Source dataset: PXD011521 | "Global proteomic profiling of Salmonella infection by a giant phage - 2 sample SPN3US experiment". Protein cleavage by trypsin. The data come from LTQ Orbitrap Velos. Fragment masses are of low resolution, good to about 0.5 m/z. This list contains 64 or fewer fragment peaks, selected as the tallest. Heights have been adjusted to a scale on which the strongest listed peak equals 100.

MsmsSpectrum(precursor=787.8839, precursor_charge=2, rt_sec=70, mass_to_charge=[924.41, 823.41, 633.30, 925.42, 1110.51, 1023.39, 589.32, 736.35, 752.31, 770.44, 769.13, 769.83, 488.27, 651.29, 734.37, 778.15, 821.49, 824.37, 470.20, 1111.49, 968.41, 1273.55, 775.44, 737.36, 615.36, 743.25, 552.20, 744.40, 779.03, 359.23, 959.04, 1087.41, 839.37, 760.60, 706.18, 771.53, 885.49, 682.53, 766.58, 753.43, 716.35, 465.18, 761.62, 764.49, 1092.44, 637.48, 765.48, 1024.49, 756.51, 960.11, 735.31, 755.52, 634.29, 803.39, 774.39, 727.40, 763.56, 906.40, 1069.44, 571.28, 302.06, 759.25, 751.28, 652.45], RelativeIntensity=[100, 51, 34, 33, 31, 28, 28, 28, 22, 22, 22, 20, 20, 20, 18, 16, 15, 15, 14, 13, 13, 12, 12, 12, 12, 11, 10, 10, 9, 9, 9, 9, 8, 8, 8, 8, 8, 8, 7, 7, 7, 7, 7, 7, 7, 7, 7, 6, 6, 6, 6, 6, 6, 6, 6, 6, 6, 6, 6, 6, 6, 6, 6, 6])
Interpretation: SDVYSVTSFTELAR
Probability correct: 99%
Modifications: none
Calculated mass: 1573.7624 Da
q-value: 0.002
Order taken from the database: S1-V3, L12-R14
Labelled peaks: y3 = 359.23, y4 = 488.27, y5 = 589.32, y6 = 736.35, y7 = 823.41, y8 = 924.41, y9 = 1023.39, y10 = 1110.51, y11 = 1273.55, y11++ = 637.48, b3 = 302.06, b4 = 465.18, b5 = 552.20, b6 = 651.29, b7 = 752.31, b8 = 839.37, b10 = 1087.41, y4-H2O = 470.20, y5-H2O = 571.28, y8-H2O = 906.40, y10-H2O = 1092.44, b6-H2O = 633.30, b7-H2O = 734.37, b9-H2O = 968.41, b10-H2O = 1069.44, b6-H2O isotope = 634.29, b6 isotope = 652.45, b7-H2O isotope = 735.31, y6 isotope = 737.36, b7 isotope = 753.43, y7 isotope = 824.37, y8 isotope = 925.42, y9 isotope = 1024.49, y10 isotope = 1111.49